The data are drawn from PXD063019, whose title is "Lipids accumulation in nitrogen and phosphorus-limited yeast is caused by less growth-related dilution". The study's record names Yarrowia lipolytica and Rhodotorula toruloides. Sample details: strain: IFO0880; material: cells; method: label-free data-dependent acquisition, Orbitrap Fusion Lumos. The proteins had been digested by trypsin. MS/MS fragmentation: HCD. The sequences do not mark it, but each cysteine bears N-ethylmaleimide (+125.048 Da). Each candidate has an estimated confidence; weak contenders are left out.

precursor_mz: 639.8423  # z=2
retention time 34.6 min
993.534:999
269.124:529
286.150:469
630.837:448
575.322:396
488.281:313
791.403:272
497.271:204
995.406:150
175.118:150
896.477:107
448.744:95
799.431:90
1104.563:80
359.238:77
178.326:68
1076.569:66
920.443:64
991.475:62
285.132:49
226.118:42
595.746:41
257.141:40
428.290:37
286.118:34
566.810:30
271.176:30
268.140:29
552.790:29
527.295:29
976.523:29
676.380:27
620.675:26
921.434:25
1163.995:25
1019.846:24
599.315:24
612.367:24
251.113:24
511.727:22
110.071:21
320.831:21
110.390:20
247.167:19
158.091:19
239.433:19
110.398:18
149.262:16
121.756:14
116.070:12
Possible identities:
- ERPPPVDEALR, probability 0.99
Elemental formula: C55H91N17O18; Monoisotopic mass: 1277.6728 Da; Intensity explained: 84%; Cleavages seen: 9 of 10; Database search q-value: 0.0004
Fragment assignments: 158.09 (y1-NH3); 175.12 (y1); 268.14 (b2-H2O); 269.12 (b2-NH3); 271.18 (y2-NH3); 286.15 (b2); 359.24 (y3); 448.74 (y8++); 488.28 (y4); 497.27 (y9++); 552.79 (b10++); 566.81 (y10-NH3++); 575.32 (y10++); 630.84 (precursor-H2O++); 676.38 (b6); 791.40 (b7); 799.43 (y7); 896.48 (y8); 920.44 (b8); 991.48 (b9); 993.53 (y9); 1076.57 (a10); 1104.56 (b10)